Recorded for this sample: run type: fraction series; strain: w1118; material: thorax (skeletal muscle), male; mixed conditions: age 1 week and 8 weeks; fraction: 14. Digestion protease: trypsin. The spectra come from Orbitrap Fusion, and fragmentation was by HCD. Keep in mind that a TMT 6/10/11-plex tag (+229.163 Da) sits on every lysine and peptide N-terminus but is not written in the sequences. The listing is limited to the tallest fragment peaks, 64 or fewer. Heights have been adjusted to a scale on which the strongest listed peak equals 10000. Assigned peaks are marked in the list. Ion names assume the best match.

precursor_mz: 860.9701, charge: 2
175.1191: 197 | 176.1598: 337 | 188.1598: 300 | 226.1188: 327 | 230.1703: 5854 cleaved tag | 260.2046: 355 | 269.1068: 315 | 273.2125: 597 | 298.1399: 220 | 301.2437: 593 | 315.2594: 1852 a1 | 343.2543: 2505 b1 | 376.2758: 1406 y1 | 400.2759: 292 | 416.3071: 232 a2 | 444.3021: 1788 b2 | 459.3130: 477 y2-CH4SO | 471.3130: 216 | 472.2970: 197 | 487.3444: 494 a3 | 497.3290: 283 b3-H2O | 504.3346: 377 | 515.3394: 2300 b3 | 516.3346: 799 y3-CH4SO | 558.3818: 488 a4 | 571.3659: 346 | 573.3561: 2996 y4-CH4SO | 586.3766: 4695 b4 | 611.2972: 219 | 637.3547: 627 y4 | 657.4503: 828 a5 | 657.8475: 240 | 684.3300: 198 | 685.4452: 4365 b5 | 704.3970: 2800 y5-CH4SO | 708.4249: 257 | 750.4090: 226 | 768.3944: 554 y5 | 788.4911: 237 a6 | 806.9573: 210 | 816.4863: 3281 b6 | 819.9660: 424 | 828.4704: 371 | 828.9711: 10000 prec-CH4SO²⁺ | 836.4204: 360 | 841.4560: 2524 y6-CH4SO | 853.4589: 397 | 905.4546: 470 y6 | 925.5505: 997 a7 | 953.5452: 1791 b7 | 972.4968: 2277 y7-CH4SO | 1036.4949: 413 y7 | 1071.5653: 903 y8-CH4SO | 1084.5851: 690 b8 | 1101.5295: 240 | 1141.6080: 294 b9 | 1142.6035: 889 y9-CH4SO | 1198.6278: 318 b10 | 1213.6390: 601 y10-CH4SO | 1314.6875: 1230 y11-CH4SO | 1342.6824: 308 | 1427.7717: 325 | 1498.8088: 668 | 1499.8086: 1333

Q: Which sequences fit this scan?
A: ITAAVMHMGGM[+15.9949]K
Estimated confidence: confident

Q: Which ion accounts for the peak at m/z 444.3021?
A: The signal at m/z 444.3021 corresponds to b2, namely the first 2 residues (IT), charge 1+.

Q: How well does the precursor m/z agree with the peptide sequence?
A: Error in ppm: +1.0 (calculated m/z 860.9693).